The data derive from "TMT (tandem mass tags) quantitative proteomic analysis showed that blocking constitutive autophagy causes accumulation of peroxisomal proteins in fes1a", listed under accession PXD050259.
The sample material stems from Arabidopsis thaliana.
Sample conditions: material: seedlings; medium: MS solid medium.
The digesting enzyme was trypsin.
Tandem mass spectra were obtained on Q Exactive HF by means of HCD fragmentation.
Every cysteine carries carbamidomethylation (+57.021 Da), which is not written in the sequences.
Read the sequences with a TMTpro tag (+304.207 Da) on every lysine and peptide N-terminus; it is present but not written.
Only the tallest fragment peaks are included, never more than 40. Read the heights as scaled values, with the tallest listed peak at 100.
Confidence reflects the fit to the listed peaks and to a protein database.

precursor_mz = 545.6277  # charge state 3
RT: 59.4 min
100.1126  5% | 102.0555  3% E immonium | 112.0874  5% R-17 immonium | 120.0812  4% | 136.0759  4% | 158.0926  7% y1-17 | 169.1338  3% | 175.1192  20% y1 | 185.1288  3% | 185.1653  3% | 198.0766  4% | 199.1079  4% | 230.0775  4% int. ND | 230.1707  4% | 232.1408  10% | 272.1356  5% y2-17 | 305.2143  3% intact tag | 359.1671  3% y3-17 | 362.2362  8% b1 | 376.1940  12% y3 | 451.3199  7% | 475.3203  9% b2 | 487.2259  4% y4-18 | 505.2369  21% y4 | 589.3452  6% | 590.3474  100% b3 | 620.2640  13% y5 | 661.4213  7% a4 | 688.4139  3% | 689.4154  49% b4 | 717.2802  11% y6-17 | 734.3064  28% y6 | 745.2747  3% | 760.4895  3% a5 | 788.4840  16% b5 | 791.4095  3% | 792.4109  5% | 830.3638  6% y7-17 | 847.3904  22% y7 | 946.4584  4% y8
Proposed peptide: GIDVVLNDESNR (prob. 99%)
Calculated mass: 1633.8596 Da | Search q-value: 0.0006 | Neutral mass: 1633.861 Da